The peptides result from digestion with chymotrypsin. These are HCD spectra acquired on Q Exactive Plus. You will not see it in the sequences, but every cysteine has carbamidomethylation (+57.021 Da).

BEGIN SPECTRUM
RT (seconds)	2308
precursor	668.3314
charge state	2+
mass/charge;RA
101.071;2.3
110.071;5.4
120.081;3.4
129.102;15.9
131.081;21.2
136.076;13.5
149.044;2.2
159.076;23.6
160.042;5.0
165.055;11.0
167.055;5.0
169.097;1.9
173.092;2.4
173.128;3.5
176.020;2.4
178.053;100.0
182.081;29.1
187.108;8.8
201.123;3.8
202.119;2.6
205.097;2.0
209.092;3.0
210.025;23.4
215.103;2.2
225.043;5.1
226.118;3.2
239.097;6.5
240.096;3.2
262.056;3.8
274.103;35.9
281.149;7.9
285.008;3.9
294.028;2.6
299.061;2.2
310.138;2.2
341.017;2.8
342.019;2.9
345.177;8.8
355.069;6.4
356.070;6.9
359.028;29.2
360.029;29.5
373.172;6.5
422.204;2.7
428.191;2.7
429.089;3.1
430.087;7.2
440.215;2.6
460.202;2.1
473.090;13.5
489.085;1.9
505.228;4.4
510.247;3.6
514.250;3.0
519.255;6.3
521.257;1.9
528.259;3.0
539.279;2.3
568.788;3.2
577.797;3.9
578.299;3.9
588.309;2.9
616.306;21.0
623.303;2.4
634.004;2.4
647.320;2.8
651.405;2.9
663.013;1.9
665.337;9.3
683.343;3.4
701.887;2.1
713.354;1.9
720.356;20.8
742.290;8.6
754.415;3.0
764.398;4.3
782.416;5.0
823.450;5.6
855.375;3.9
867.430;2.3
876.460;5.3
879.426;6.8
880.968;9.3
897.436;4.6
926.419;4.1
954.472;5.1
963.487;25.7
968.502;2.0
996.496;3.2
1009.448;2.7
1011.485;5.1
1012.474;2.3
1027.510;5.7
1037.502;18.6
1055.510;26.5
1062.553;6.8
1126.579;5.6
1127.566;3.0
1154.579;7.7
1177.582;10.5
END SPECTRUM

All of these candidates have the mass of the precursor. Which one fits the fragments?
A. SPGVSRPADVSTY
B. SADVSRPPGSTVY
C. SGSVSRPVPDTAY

Candidate B. Compare the matched b and y ions: 4 for A, 19 for B and 3 for C.

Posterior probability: 99%
Peak annotations:
131.081 → a2
136.076 → immonium Y
159.076 → b2
182.081 → y1
274.103 → b3
281.149 → y2
345.177 → a4
373.172 → b4
440.215 → int. PPGST
460.202 → b5
519.255 → b11-H2O^2
528.259 → b11^2
539.279 → int. PPGSTV
568.788 → b12-H2O^2
577.797 → b12^2
578.299 → b12^2+i
588.309 → a6
616.306 → b6
623.303 → y6
713.354 → b7
720.356 → y7
867.430 → b9
876.460 → y8
963.487 → y9
1027.510 → a11
1037.502 → b11-H2O
1055.510 → b11
1062.553 → y10
1126.579 → a12
1154.579 → b12
1177.582 → y11